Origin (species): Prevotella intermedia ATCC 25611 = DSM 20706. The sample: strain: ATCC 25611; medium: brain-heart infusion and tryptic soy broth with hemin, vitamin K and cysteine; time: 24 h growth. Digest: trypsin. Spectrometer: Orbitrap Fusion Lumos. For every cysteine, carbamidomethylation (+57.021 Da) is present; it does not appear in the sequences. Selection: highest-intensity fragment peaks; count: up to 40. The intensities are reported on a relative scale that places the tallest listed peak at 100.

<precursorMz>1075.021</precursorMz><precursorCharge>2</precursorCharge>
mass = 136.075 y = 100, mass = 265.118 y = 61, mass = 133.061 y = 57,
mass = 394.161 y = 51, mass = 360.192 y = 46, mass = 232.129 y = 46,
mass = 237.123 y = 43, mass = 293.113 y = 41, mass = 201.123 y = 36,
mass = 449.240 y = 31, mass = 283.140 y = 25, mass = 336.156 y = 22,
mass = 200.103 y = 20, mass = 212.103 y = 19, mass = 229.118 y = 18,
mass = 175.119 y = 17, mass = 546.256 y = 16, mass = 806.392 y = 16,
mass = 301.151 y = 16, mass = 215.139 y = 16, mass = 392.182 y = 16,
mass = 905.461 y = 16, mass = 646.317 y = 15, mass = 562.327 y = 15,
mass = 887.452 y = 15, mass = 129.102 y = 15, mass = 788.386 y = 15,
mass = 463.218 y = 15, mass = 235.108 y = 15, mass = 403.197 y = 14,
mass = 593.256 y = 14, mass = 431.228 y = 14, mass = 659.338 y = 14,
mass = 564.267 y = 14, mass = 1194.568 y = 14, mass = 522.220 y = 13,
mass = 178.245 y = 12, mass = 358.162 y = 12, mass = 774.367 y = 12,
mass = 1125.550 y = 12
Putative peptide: LTYALDEVGYSIAQTYEVN
Confidence in the match: very likely, 90%
Modified residues: none; Molecular formula: C97H145N21O34; Monoisotopic mass: 2148.0263 Da; Intensity explained: 85%; Cleavages seen: 8 of 18; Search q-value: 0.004; Neutral mass: 2148.027 Da; Cleavage: one end was not made by the enzyme
Matched peaks: 133.06 -> y1 | 136.08 -> Y immonium | 200.10 -> int AQ | 201.12 -> int SI | 215.14 -> b2 | 229.12 -> int LD | 232.13 -> y2 | 235.11 -> int YA | 237.12 -> int TY-CO | 265.12 -> int TY | 283.14 -> int AQT-H2O | 293.11 -> int YE | 301.15 -> int AQT | 336.16 -> int TYA | 358.16 -> int LDE | 360.19 -> b3-H2O | 392.18 -> int YEV | 394.16 -> int TYE | 431.23 -> b4-H2O | 449.24 -> b4 | 463.22 -> int YALD | 522.22 -> int QTYE | 562.33 -> b5 | 659.34 -> b6-H2O | 788.39 -> b7-H2O | 806.39 -> b7 | 887.45 -> b8-H2O | 905.46 -> b8 | 1125.55 -> b10 | 1194.57 -> b11-H2O